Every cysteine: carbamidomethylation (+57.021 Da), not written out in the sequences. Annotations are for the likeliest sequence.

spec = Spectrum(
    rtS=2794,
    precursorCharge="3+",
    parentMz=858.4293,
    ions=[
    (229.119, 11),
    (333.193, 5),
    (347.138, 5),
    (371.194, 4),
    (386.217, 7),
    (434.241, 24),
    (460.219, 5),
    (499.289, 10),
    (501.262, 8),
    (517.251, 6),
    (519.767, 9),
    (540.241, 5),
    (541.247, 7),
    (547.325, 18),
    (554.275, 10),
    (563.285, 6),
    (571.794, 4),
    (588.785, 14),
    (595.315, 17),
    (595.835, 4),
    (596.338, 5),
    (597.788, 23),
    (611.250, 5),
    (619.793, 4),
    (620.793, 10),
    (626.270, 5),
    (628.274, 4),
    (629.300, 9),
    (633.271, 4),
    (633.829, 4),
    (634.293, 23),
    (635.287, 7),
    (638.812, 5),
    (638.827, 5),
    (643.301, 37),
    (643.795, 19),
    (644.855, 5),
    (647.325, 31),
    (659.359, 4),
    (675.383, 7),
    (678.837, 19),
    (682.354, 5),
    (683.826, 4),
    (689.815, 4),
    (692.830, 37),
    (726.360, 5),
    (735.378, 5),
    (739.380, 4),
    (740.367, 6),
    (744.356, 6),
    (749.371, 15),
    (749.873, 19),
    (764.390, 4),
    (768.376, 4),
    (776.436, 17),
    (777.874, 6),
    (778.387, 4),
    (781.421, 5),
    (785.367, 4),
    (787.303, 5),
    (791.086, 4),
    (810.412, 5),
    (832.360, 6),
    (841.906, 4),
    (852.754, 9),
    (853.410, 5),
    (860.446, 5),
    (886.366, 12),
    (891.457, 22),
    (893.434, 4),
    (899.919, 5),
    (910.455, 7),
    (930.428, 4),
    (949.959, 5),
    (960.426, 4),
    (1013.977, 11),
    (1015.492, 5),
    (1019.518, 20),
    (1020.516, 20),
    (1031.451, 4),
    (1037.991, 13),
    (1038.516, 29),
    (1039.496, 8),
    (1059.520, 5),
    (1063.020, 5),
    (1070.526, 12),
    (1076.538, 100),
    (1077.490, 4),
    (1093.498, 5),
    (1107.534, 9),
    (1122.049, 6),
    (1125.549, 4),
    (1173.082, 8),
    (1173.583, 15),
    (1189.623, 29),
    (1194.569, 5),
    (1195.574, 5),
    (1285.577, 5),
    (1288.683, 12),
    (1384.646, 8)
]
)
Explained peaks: none
Possible peptides: no peptide assigned

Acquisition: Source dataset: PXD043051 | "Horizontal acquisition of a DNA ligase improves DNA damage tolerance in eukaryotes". organism=Adineta vaga. Experimental condition: material: whole animal soluble protein extract. Digestion of the proteins employed trypsin. Source instrument: timsTOF Pro.